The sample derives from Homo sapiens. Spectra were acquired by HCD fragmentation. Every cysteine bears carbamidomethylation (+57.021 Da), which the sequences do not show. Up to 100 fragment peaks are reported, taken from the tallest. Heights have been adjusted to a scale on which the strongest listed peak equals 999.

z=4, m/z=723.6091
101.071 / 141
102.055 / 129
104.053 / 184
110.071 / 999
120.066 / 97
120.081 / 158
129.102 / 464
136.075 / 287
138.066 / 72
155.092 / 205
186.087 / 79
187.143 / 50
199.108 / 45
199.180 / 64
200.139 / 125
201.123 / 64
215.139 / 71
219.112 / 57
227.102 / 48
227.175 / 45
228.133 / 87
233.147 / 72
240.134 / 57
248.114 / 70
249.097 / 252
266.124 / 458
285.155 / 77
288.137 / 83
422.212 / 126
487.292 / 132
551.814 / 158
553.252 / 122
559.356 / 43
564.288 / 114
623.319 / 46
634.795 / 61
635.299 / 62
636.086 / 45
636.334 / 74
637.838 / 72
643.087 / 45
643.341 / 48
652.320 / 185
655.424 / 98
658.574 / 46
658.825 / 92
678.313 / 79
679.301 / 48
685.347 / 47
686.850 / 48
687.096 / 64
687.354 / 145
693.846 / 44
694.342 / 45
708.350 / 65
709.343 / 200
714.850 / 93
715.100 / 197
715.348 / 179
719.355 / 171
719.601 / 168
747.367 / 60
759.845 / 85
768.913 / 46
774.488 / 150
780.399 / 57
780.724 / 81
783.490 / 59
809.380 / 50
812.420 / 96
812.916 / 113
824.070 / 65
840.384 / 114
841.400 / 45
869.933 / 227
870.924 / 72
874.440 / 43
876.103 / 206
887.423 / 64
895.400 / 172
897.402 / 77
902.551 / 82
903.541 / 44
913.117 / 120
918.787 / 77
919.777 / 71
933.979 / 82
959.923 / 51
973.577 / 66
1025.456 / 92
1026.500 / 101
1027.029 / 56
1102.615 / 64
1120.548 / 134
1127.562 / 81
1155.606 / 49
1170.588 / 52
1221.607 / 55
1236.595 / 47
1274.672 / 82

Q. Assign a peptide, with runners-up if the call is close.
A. HQGVMVGMGQKDSYVGDEAQSKRGILT
Conf.: almost certain

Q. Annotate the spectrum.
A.
m/z 101.07: Imm-Q
m/z 102.06: y1-H2O
m/z 104.05: Imm-M
m/z 110.07: Imm-H
m/z 120.07: y1
m/z 136.08: Imm-Y
m/z 186.09: internal-QG
m/z 199.18: internal-IL-CO
m/z 215.14: y2-H2O
m/z 227.18: internal-IL
m/z 233.15: y2
m/z 248.11: b2-H2O
m/z 249.10: b2-NH3
m/z 266.12: b2
m/z 285.16: internal-QGV
m/z 288.14: internal-GVM
m/z 422.21: b4
m/z 487.29: y9^2
m/z 551.81: y10^2
m/z 553.25: b5
m/z 559.36: y5
m/z 634.80: b12^2
m/z 635.30: b6-NH3
m/z 637.84: y12^2
m/z 652.32: b6
m/z 678.31: b13^2
m/z 709.34: b7
m/z 719.36: precursor-NH3^4
m/z 719.60: precursor-NH3^4 isotope
m/z 747.37: y21^3
m/z 759.85: b14^2
m/z 774.49: y7
m/z 780.40: y22^3
m/z 809.38: b15^2
m/z 812.42: y15^2
m/z 812.92: y15^2 isotope
m/z 824.07: y23^3
m/z 840.38: b8
m/z 869.93: y16^2
m/z 876.10: y25^3
m/z 895.40: b17^2
m/z 897.40: b9
m/z 918.79: y26^3
m/z 933.98: y17^2
m/z 959.92: b18^2
m/z 973.58: y9
m/z 1025.46: b10
m/z 1102.62: y10
m/z 1120.55: y21^2
m/z 1274.67: y12

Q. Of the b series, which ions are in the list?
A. b2, b4, b5, b6, b7, b8, b9, b10, b12, b13, b14, b15, b17 and b18.

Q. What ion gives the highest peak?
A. m/z 110.071, ion Imm-H, the immonium ion of histidine.

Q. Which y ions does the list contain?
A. y1, y2, y5, y7, y9, y10, y12, y15, y16, y17, y21, y22, y23, y25 and y26.